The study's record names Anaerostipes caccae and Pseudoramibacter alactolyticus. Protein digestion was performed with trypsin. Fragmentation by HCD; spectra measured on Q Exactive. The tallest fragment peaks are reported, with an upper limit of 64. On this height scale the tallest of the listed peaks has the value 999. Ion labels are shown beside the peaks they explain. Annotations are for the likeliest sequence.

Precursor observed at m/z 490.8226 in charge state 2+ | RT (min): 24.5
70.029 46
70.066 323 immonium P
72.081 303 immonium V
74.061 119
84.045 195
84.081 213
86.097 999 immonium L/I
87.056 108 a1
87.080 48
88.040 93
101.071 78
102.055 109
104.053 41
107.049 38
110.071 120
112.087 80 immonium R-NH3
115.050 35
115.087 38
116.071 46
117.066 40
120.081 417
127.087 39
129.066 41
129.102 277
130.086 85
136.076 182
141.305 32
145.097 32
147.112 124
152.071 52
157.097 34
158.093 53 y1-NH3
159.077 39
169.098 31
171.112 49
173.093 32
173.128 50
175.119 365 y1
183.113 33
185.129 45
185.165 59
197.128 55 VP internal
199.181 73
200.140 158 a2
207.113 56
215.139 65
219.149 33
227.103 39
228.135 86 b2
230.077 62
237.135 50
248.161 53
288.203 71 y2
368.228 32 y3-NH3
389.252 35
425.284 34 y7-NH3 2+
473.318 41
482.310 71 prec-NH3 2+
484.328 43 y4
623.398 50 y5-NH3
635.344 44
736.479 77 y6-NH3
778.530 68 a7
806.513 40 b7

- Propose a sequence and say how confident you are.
    NLIRVPLR | 0.90